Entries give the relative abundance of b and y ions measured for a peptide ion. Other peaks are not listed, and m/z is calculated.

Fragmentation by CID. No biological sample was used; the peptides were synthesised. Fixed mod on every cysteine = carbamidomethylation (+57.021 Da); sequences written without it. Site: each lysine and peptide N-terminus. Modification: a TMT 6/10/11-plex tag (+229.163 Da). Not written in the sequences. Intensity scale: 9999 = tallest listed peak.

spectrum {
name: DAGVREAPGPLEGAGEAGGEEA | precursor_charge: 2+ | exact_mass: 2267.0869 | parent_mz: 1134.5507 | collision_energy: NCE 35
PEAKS
868.444 / 9999 = b16(2+), 928.505 / 7299 = b7,
1340.596 / 6498 = y15, 1025.558 / 6401 = b8,
1090.027 / 6000 = b21(2+), 1421.759 / 5600 = b12,
903.963 / 4699 = b17(2+), 857.468 / 3501 = b6,
1923.904 / 3401 = y21, 711.383 / 3300 = b12(2+),
932.474 / 3200 = b18(2+), 960.984 / 3200 = b19(2+),
803.923 / 2300 = b15(2+), 775.412 / 2099 = b14(2+),
1082.579 / 1999 = b9, 739.894 / 1899 = b13(2+),
1292.716 / 1899 = b11, 345.197 / 1700 = b1,
1549.817 / 1700 = b14, 847.343 / 1600 = y10,
1411.634 / 1500 = y16, 728.425 / 1100 = b5,
1478.780 / 1100 = b13, 1735.881 / 1000 = b16,
572.324 / 900 = b4, 1186.522 / 900 = y13,
646.862 / 800 = b11(2+), 1696.777 / 800 = y18,
1852.867 / 700 = y20, 473.256 / 600 = b3,
790.321 / 600 = y9, 1243.544 / 600 = y14,
416.234 / 500 = b2, 976.385 / 500 = y11,
1606.839 / 500 = b15, 533.220 / 400 = y6,
719.284 / 400 = y8, 962.456 / 400 = y21(2+),
462.183 / 300 = y5, 898.427 / 300 = y19(2+),
1806.918 / 300 = b17, 1179.632 / 200 = b10,
1795.846 / 200 = y19, 662.263 / 100 = y7,
1540.676 / 100 = y17, 1863.940 / 100 = b18
}

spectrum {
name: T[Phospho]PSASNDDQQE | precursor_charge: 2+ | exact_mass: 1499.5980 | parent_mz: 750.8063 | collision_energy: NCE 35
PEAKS
666.306 / 9999 = b4, 1225.494 / 7712 = b9,
835.306 / 7426 = y7, 411.184 / 5142 = b1,
1090.428 / 3999 = y10, 867.381 / 3141 = b6,
982.408 / 3141 = b7, 1097.435 / 3141 = b8,
595.269 / 2855 = b3, 906.344 / 2855 = y8,
276.119 / 2285 = y2, 634.231 / 1999 = y5,
519.205 / 1143 = y4, 404.178 / 857 = y3,
1353.552 / 286 = b10
}

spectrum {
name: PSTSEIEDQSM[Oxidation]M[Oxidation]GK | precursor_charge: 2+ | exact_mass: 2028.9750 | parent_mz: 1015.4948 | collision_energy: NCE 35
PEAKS
1088.531 / 9999 = b8, 942.459 / 5400 = y6,
973.504 / 2600 = b7, 731.377 / 1999 = b5,
844.461 / 1700 = b6, 814.400 / 1500 = y5,
1057.486 / 900 = y7, 1216.589 / 900 = b9,
433.297 / 600 = y2, 1186.528 / 600 = y8,
1299.612 / 600 = y9, 1303.621 / 600 = b10,
515.303 / 500 = b3, 602.335 / 500 = b4,
1515.687 / 400 = y11, 376.276 / 300 = y1,
414.255 / 300 = b2, 1450.657 / 300 = b11,
580.333 / 200 = y3, 727.368 / 200 = y4,
1428.655 / 200 = y10, 1597.692 / 100 = b12,
1616.734 / 100 = y12, 1654.714 / 100 = b13
}

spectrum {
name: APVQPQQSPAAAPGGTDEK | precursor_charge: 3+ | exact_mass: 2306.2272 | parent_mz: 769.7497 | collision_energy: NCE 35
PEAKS
932.489 / 9999 = y7, 625.387 / 4699 = b4,
466.748 / 3999 = y7(2+), 621.830 / 2800 = y11(2+),
1065.589 / 2400 = b8, 1003.526 / 1800 = y8,
841.931 / 1400 = y15(2+), 978.557 / 1400 = b7,
1375.753 / 1400 = b12, 502.267 / 1000 = y8(2+),
497.328 / 900 = b3, 665.346 / 800 = y12(2+),
850.498 / 800 = b6, 1004.021 / 800 = y18(2+),
1242.653 / 800 = y11, 1074.563 / 700 = y9,
729.375 / 600 = y13(2+), 778.414 / 600 = y5,
301.207 / 500 = b1, 376.276 / 500 = y1,
398.260 / 500 = b2, 835.436 / 500 = y6,
505.318 / 400 = y2, 620.345 / 400 = y3,
721.393 / 400 = y4, 1304.716 / 300 = b11,
537.785 / 200 = y9(2+), 573.304 / 200 = y10(2+),
722.440 / 200 = b5, 793.405 / 100 = y14(2+),
1145.600 / 100 = y10
}

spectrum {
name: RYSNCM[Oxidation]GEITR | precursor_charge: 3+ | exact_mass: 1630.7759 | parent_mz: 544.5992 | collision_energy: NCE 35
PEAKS
622.273 / 9999 = b8(2+), 729.339 / 5698 = b10(2+),
389.251 / 5600 = y3, 678.816 / 3701 = b9(2+),
575.315 / 3300 = y5, 518.293 / 3200 = y4,
455.724 / 2900 = b5(2+), 529.241 / 2500 = b6(2+),
623.763 / 2500 = y10(2+), 722.350 / 2500 = y6,
441.694 / 2300 = y7(2+), 175.119 / 2199 = y1,
375.708 / 1899 = b4(2+), 259.650 / 1100 = y4(2+),
361.679 / 900 = y6(2+), 498.716 / 800 = y8(2+),
276.167 / 600 = y2, 557.752 / 500 = b7(2+),
193.639 / 400 = b1(2+), 882.381 / 400 = y7,
750.410 / 300 = b4, 275.171 / 200 = b2(2+),
386.271 / 200 = b1, 636.367 / 200 = b3,
1083.456 / 200 = y9, 996.424 / 100 = y8,
1243.540 / 100 = b8
}

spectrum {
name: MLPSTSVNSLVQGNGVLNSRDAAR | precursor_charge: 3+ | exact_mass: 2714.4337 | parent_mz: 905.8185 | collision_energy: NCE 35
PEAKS
1121.580 / 9999 = y22(2+), 1178.122 / 5873 = y23(2+),
1200.131 / 4741 = b21(2+), 474.295 / 3608 = b2,
361.211 / 3093 = b1, 1271.168 / 2165 = b23(2+),
317.193 / 1649 = y3, 828.942 / 1134 = y16(2+),
846.459 / 928 = b6, 1235.650 / 928 = b22(2+),
1358.755 / 928 = b11, 658.380 / 825 = b4,
945.528 / 825 = b7, 979.014 / 825 = y19(2+),
1259.687 / 721 = b10, 728.884 / 619 = y14(2+),
759.427 / 619 = b5, 1029.538 / 619 = y20(2+),
1142.618 / 619 = b20(2+), 615.321 / 515 = y12(2+),
1059.571 / 515 = b8, 1073.054 / 515 = y21(2+),
1146.603 / 515 = b9, 885.964 / 412 = y17(2+),
1927.052 / 412 = b17, 432.220 / 309 = y4,
679.350 / 309 = y13(2+), 785.426 / 309 = y15(2+),
935.498 / 309 = y18(2+), 1486.814 / 309 = b12,
571.348 / 206 = b3, 586.810 / 206 = y11(2+),
1058.570 / 206 = y10, 1229.635 / 206 = y12,
1357.693 / 206 = y13, 395.202 / 103 = y7(2+),
451.744 / 103 = y8(2+), 501.278 / 103 = y9(2+),
675.353 / 103 = y6, 789.396 / 103 = y7
}

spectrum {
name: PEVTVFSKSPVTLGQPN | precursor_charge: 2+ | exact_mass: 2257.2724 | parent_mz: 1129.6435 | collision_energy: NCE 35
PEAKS
1015.090 / 9999 = b15(2+), 866.008 / 1600 = b12(2+),
922.550 / 1200 = b13(2+), 951.061 / 900 = b14(2+),
1433.840 / 800 = b9, 815.484 / 700 = b11(2+),
717.424 / 600 = b9(2+), 1346.808 / 500 = b8,
1629.962 / 500 = b11, 755.450 / 400 = b5,
902.518 / 400 = b6, 456.266 / 300 = b2,
555.334 / 300 = b3, 656.382 / 300 = b4,
673.908 / 300 = b8(2+), 801.956 / 300 = y13(2+),
989.551 / 200 = b7, 1063.617 / 200 = b16(2+),
1356.768 / 200 = y11, 1503.837 / 200 = y12,
825.446 / 100 = y8, 852.480 / 100 = y14(2+),
1269.736 / 100 = y10, 1703.953 / 100 = y14,
1731.009 / 100 = b12
}

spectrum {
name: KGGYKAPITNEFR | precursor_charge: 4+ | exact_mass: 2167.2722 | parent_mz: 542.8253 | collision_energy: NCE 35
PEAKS
616.371 / 9999 = b11(3+), 322.187 / 2500 = y2,
573.357 / 1899 = b10(3+), 666.321 / 1800 = y5,
501.660 / 1200 = b8(3+), 431.615 / 900 = b6(3+),
646.918 / 900 = b6(2+), 665.394 / 700 = b12(3+),
322.728 / 600 = b2(2+), 527.958 / 500 = y12(3+),
407.936 / 400 = b5(3+), 535.343 / 400 = b9(3+),
791.433 / 400 = y12(2+), 876.457 / 400 = y7,
175.119 / 300 = y1, 611.400 / 300 = b5(2+),
734.411 / 300 = y10(2+), 294.218 / 200 = b1(2+),
432.771 / 200 = b4(2+), 463.966 / 200 = b7(3+),
644.450 / 200 = b2, 859.532 / 200 = b10(2+),
451.230 / 100 = y3, 565.273 / 100 = y4,
587.428 / 100 = b1, 751.987 / 100 = b8(2+),
924.053 / 100 = b11(2+)
}

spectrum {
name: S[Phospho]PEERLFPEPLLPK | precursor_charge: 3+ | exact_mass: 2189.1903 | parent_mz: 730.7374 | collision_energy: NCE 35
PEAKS
697.831 / 9999 = b9(2+), 897.522 / 8700 = y13(2+),
473.328 / 4399 = y2, 796.549 / 2800 = y5,
784.474 / 2500 = y11(2+), 699.497 / 1899 = y4,
376.276 / 1800 = y1, 859.442 / 1800 = b12(2+),
584.784 / 1600 = b7(2+), 1022.645 / 1500 = y7,
397.169 / 1400 = b1, 585.360 / 1200 = y8(2+),
802.900 / 1000 = b11(2+), 586.413 / 900 = y3,
623.264 / 800 = b3, 719.953 / 800 = y10(2+),
511.249 / 700 = b6(2+), 454.707 / 600 = b5(2+),
633.310 / 400 = b8(2+), 907.968 / 400 = b13(2+),
398.778 / 300 = y5(2+), 511.826 / 300 = y7(2+),
746.358 / 300 = b10(2+), 752.307 / 300 = b4,
1168.560 / 300 = b7, 1169.713 / 300 = y8,
641.902 / 200 = y9(2+), 848.995 / 200 = y12(2+),
908.408 / 200 = b5, 925.592 / 200 = y6,
1021.492 / 200 = b6, 463.300 / 100 = y6(2+),
494.221 / 100 = b2
}

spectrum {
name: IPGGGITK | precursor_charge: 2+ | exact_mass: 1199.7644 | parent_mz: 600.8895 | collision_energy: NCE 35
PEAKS
858.525 / 9999 = y7, 343.254 / 4299 = b1,
429.766 / 800 = y7(2+), 477.323 / 600 = y2,
376.276 / 400 = y1, 704.450 / 300 = y5,
647.429 / 200 = y4, 761.472 / 200 = y6,
724.456 / 100 = b6
}

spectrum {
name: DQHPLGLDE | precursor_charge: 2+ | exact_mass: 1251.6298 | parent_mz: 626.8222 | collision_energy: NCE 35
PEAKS
610.315 / 9999 = b3, 553.296 / 9701 = b8(2+),
439.240 / 6699 = b6(2+), 495.782 / 5800 = b7(2+),
643.330 / 4799 = y6, 345.197 / 2199 = b1,
410.729 / 2199 = b5(2+), 820.451 / 1899 = b5,
473.256 / 1200 = b2, 354.187 / 900 = b4(2+),
263.087 / 600 = y2, 433.193 / 300 = y4,
877.473 / 300 = b6, 908.447 / 300 = y8,
546.277 / 200 = y5, 707.367 / 200 = b4,
780.389 / 100 = y7, 990.557 / 100 = b7
}

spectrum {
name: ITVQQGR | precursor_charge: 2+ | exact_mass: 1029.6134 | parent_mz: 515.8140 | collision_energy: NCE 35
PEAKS
688.374 / 9999 = y6, 671.429 / 5497 = b4,
543.370 / 4399 = b3, 343.254 / 3999 = b1,
444.302 / 3100 = b2, 799.488 / 2700 = b5,
856.509 / 2600 = b6, 488.258 / 2099 = y4,
587.326 / 1800 = y5, 175.119 / 1500 = y1,
344.690 / 700 = y6(2+), 360.199 / 600 = y3,
232.140 / 300 = y2
}

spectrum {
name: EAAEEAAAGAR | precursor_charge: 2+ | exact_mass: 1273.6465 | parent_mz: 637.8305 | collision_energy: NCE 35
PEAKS
759.372 / 9999 = b5, 516.289 / 9799 = y6,
916.448 / 9501 = y10, 359.213 / 6201 = b1,
901.446 / 5400 = b7, 830.409 / 4699 = b6,
845.411 / 4699 = y9, 630.330 / 4599 = b4,
972.484 / 4199 = b8, 501.287 / 4099 = b3,
430.250 / 3798 = b2, 645.331 / 3798 = y7,
1100.542 / 3501 = b10, 1029.505 / 3000 = b9,
774.374 / 2800 = y8, 445.252 / 1500 = y5,
374.215 / 1200 = y4, 303.178 / 600 = y3,
246.156 / 200 = y2
}